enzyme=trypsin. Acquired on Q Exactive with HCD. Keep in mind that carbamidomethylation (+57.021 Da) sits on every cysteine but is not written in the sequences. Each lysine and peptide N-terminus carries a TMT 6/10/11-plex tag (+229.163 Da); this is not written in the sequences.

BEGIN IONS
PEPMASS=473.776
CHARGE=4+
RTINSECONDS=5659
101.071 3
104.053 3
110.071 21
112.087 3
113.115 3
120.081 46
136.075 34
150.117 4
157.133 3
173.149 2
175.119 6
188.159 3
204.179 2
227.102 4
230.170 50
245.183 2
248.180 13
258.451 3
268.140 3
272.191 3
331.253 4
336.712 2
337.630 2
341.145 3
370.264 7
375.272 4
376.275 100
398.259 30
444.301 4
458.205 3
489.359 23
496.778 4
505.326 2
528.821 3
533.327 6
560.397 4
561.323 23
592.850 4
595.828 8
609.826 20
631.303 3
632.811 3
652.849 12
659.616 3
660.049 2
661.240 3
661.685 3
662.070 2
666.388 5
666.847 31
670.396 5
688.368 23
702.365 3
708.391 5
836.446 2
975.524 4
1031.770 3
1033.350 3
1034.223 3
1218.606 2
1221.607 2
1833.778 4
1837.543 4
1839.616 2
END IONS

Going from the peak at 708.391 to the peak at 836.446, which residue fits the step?
Gap 128.055: glutamine (Q), residue mass 128.059.

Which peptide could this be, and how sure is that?
PAYFQRPENALK
Confidence: very strong

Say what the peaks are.
101.071 (imm. Q), 112.087 (imm. R-NH3), 120.081 (imm. F), 136.075 (imm. Y), 227.102 (PE internal), 230.170 (cleaved tag), 245.183 (y2++), 272.191 (y3-NH3++), 341.145 (PEN internal), 370.264 (a2), 376.275 (y1), 398.259 (b2), 489.359 (y2), 496.778 (b6++), 528.821 (y7++), 533.327 (a3), 560.397 (y3), 561.323 (b3), 592.850 (y8++), 609.826 (b8++), 666.388 (y9++), 666.847 (b9++), 702.365 (b10++), 708.391 (b4), 836.446 (b5), 975.524 (b6-NH3)